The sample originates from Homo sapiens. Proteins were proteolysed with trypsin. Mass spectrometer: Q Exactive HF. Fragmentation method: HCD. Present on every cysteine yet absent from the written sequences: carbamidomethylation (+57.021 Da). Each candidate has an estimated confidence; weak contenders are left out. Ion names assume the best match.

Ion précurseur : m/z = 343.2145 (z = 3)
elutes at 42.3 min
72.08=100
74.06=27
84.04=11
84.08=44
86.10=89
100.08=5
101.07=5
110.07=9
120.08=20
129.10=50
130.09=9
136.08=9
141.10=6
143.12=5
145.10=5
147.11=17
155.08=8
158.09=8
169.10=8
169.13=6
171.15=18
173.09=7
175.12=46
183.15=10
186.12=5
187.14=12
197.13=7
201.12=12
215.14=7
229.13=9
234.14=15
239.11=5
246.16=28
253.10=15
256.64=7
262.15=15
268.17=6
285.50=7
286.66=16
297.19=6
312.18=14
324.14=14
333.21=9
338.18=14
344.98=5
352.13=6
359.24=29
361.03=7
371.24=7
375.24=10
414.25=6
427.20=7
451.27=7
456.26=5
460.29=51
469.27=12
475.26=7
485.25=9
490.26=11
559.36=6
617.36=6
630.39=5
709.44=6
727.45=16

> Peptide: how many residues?
10 residues.

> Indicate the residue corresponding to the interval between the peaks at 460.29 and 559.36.
A gap of 99.07 fits valine (V), residue mass 99.07.

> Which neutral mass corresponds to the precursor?
The m/z less the proton mass (1.00728), all multiplied by 3, is 1026.622 Da.

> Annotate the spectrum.
y1	175.12
y2	246.16
y3	359.24
y4	460.29
y5	559.36
y6	630.39
y7	727.45
b2	173.09
b5	469.27
y1-NH3	158.09
y2-NH3	229.13
y7-H2O	709.44
b2-H2O	155.08
b5-H2O	451.27
a2	145.10
internal PA-CO	141.10
internal PA	169.10
internal TL-CO	187.14
internal TL-H2O	197.13
internal VT	201.12
internal TL	215.14
internal PAV	268.17
internal KPA	297.19
immonium V	72.08
immonium T	74.06
immonium K-NH3	84.08
immonium L/I	86.10

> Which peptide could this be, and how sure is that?
  ATKPAVTLAR (very high)

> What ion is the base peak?
That's immonium V at m/z 72.08, in other words the immonium ion of valine.